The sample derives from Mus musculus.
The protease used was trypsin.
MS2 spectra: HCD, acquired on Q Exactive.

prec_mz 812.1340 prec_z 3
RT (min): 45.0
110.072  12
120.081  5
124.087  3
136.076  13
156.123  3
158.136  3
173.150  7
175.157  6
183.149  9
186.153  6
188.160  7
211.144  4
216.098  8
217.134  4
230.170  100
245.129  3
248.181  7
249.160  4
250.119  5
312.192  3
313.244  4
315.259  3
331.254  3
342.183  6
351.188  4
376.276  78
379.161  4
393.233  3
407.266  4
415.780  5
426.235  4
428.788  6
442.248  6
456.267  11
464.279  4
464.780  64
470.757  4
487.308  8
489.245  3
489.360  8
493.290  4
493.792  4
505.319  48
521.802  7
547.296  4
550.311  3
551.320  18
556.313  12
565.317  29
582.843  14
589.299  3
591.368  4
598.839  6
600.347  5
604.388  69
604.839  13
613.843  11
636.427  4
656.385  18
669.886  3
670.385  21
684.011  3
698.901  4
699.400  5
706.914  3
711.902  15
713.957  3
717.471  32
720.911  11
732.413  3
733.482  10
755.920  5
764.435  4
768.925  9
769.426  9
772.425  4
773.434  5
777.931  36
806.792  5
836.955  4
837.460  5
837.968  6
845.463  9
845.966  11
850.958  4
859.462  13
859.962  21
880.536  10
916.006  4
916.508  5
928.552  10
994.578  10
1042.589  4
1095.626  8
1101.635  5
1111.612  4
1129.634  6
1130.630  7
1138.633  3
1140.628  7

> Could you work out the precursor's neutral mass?
Using (m/z − 1.00728) × 3, the mass is 2433.380 Da.

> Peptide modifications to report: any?
Yes, it is modified: a TMT 6/10/11-plex tag on the N-terminus, a TMT 6/10/11-plex tag on K3 and a TMT 6/10/11-plex tag on K16.

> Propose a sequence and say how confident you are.
[TMT6plex]-PEK[TMT6plex]DGGSPITNYIVEK[TMT6plex] (prob. 99%)

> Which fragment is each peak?
376.28 -> y1, 505.32 -> y2, 604.39 -> y3, 717.47 -> y4, 880.54 -> y5, 994.58 -> y6, 1095.63 -> y7, 456.27 -> b2, 407.27 -> b3²⁺, 928.55 -> b4, 464.78 -> b4²⁺, 493.29 -> b5²⁺, 1042.59 -> b6, 521.80 -> b6²⁺, 1129.63 -> b7, 565.32 -> b7²⁺, 613.84 -> b8²⁺, 670.39 -> b9²⁺, 720.91 -> b10²⁺, 777.93 -> b11²⁺, 859.46 -> b12²⁺, 916.01 -> b13²⁺, 487.31 -> y2-H2O, 1111.61 -> b7-H2O, 556.31 -> b7-H2O²⁺, 604.84 -> b8-H2O²⁺, 711.90 -> b10-H2O²⁺, 768.93 -> b11-H2O²⁺, 850.96 -> b12-NH3²⁺, 1101.64 -> a7, 183.15 -> PI-CO internal, 211.14 -> PI internal, 216.10 -> TN internal, 312.19 -> PIT internal, 379.16 -> TNY internal, 426.24 -> PITN internal, 589.30 -> PITNY internal, 136.08 -> Imm-Y, 230.17 -> cleaved tag, 493.79 -> b5²⁺ 13C, 769.43 -> b11-H2O²⁺ 13C, 859.96 -> b12²⁺ 13C, 916.51 -> b13²⁺ 13C, 1130.63 -> b7 13C

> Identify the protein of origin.
Titin (Ttn, A2ASS6), residues 15896 to 15911.